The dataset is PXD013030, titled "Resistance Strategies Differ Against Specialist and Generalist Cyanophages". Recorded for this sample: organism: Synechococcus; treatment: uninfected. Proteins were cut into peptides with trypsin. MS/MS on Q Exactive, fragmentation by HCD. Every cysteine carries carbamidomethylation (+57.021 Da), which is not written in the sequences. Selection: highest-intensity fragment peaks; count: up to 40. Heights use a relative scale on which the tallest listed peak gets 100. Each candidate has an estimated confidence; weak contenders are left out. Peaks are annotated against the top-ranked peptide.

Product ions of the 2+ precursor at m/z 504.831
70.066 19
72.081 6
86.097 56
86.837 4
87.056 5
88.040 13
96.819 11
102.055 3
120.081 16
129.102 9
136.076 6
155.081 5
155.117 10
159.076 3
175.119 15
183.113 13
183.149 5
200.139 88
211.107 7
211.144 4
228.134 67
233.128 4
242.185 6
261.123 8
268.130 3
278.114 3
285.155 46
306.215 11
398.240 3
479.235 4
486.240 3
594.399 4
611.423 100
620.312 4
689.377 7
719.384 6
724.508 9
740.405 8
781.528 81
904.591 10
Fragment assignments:
* 175.119 = y1
* 611.423 = y5
* 306.215 = y5++
* 724.508 = y6
* 781.528 = y7
* 228.134 = b2
* 285.155 = b3
* 398.240 = b4
* 594.399 = y5-NH3
* 211.107 = b2-NH3
* 268.130 = b3-NH3
* 87.056 = a1
* 200.139 = a2
* 183.149 = int. LP-CO
* 211.144 = int. LP
* 70.066 = Imm-P
* 86.097 = Imm-L/I
Assignment: NLGLPLLIR, probability 0.99
Modified residues: none; Monoisotopic mass: 1007.6492 Da; Intensity explained: 76%; Bond coverage: 4 of 8; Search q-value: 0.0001; Observed mass: 1007.647 Da; Residues whose order the peaks leave open: N1-L2, P5-I8